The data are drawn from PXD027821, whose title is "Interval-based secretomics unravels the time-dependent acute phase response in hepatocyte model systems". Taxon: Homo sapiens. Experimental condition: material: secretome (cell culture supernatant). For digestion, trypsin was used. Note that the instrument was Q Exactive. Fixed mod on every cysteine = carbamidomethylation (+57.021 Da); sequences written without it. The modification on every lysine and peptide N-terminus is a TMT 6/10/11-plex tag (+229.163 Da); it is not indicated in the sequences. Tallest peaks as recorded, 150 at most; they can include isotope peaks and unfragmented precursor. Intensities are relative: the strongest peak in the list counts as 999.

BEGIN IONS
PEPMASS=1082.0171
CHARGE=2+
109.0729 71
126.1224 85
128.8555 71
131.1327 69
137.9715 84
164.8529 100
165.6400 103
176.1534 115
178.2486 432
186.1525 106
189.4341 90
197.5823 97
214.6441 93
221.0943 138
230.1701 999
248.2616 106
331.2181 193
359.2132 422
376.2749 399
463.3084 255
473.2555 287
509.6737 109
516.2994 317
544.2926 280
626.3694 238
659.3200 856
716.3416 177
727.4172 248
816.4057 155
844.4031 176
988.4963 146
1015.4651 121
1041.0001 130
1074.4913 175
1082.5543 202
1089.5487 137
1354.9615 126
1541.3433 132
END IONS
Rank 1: ENADGQTETCTTYSK
P(correct): 0.99
Mass error: -0.3 ppm
Share of listed intensity explained: 70%
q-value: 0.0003
Organism: Homo sapiens
Fragment annotation: y1 (376.27) | y2 (463.31) | y3 (626.37) | y4 (727.42) | y6 (988.50) | y7 (1089.55) | b1 (359.21) | b2 (473.26) | b3 (544.29) | b4 (659.32) | b5 (716.34) | b6 (844.40) | b8 (1074.49) | a1 (331.22) | a3 (516.30) | a6 (816.41) | intact tag (230.17) | tag reporter (126.12) | tag reporter (131.13)